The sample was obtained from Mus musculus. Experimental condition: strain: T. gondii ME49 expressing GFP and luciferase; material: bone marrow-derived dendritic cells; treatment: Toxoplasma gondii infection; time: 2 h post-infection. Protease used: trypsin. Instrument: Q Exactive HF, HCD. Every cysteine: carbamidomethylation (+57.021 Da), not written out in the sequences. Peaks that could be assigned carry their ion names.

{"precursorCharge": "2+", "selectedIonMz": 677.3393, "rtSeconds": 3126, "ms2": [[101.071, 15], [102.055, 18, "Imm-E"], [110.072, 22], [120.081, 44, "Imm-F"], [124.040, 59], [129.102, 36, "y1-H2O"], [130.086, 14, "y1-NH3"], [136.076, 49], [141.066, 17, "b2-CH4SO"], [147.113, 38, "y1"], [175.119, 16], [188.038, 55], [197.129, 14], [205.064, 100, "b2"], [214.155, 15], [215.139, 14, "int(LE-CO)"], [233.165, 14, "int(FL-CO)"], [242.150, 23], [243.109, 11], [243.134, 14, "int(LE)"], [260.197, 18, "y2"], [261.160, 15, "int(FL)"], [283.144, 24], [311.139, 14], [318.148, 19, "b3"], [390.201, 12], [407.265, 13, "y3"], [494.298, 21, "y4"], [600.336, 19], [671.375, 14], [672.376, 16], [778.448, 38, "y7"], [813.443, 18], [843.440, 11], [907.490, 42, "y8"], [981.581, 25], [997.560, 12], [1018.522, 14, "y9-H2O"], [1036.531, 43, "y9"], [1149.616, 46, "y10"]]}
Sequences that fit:
  GM[+15.9949]LEEGNLSFLK (confidence 0.99)
Formula: C59H96N14O20S
Calculated mass: 1352.6646 Da
Precursor mass error: -0.4 ppm
Bonds covered: 8 of 11
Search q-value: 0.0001
Taxon: Mus musculus
Stretches of unproven order: G1-M2, G6-L8